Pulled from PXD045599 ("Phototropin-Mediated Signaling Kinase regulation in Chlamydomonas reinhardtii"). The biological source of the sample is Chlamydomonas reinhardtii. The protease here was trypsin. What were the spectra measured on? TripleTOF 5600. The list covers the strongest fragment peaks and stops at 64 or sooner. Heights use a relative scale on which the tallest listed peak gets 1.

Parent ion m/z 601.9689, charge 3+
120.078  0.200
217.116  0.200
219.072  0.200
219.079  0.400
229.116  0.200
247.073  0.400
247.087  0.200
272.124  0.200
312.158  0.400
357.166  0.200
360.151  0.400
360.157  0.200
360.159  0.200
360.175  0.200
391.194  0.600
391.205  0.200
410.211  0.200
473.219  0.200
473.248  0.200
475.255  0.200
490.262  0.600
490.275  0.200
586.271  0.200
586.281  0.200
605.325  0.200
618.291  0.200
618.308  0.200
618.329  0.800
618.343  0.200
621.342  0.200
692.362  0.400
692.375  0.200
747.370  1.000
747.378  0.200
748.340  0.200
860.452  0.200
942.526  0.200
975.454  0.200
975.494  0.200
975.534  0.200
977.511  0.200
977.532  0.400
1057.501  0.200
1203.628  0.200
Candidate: DMLLQDLDLEQVTDR (99%)
Modified residues: none | Monoisotopic mass: 1802.8720 Da | Mass error: +7.1 ppm | Share of listed intensity explained: 36% | Backbone bonds with an ion: 8 of 14 | Protein's organism: Chlamydomonas reinhardtii
Assignments: a2 219.079, b2 247.073, b3 360.159, y3 391.194, b4 473.248, y4 490.262, y5 618.329, y6 747.370, y7 860.452